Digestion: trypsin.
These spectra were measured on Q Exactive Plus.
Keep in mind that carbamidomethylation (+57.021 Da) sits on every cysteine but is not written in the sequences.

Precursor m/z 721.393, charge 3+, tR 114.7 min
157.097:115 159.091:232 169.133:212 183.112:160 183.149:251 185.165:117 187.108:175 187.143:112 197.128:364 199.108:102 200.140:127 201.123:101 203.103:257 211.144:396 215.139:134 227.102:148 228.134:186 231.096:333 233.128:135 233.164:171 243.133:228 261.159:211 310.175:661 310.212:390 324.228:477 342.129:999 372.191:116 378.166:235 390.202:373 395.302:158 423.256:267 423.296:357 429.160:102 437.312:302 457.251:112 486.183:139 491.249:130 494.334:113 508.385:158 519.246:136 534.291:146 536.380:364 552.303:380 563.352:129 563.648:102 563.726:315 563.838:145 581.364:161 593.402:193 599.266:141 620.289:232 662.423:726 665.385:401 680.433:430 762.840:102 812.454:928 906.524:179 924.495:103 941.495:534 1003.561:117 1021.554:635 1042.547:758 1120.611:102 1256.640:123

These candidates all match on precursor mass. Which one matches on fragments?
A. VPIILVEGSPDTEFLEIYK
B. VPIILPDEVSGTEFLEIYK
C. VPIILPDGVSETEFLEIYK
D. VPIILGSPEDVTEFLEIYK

Best fit: D
Counting the matched b and y ions gives 12 for A, 12 for B, 12 for C and 16 for D.

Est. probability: 0.95
Annotation: [(169.133, "a2"), (183.112, "int VT-H2O"), (183.149, "int PI-CO"), (197.128, "b2"), (199.108, "int PE-CO"), (201.123, "int VT"), (203.103, "int TE-CO"), (211.144, "int PI"), (215.139, "int LE-CO"), (227.102, "int PE"), (231.096, "int TE"), (233.164, "int FL-CO"), (243.133, "int LE"), (261.159, "int FL"), (310.175, "y2"), (310.212, "b3"), (324.228, "int PII"), (342.129, "int PED"), (372.191, "int EFL-H2O"), (378.166, "int TEF"), (390.202, "int EFL"), (395.302, "a4"), (423.256, "y3"), (423.296, "b4"), (429.160, "int SPED"), (437.312, "int PIIL"), (491.249, "int TEFL"), (494.334, "int PIILG"), (508.385, "a5"), (519.246, "int EFLE"), (534.291, "y4-H2O"), (536.380, "b5"), (552.303, "y4"), (581.364, "int PIILGS"), (593.402, "b6"), (662.423, "b7-H2O"), (665.385, "y5"), (680.433, "b7"), (812.454, "y6"), (906.524, "b9"), (941.495, "y7"), (1021.554, "b10"), (1042.547, "y8"), (1256.640, "y10")]